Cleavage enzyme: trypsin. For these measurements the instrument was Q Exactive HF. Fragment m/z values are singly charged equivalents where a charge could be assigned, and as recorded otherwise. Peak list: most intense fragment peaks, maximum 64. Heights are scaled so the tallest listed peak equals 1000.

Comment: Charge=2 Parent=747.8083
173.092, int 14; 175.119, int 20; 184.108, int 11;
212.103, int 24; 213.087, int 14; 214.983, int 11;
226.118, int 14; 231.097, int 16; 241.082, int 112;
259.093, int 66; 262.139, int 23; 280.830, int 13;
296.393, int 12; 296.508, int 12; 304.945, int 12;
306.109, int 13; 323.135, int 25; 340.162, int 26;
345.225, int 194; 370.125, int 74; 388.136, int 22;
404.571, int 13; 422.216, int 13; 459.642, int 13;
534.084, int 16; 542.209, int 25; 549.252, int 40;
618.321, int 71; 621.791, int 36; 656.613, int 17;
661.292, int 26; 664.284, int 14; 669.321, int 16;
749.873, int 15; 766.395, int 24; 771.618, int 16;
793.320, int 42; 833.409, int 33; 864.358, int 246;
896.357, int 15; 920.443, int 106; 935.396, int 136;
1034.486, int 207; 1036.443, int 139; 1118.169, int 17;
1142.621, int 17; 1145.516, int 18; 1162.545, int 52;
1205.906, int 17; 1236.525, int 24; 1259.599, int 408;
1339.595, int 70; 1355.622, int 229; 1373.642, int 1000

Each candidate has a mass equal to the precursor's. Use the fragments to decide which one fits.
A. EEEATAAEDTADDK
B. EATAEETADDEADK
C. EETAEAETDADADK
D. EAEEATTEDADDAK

Candidate A, EEEATAAEDTADDK. Matches among the b and y ions: 10 for A, 2 for B, 5 for C and 2 for D.

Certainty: 99%
Fragment annotation:
864.358	y(8)
1036.443	y(10)
935.396	y(9)
241.082	b(2)-H2O
370.125	b(3)-H2O
259.093	b(2)
793.320	y(7)
549.252	y(5)
542.209	b(5)-H2O
1236.525	y(12)
262.139	y(2)
388.136	b(3)
231.097	a(2)
664.284	y(6)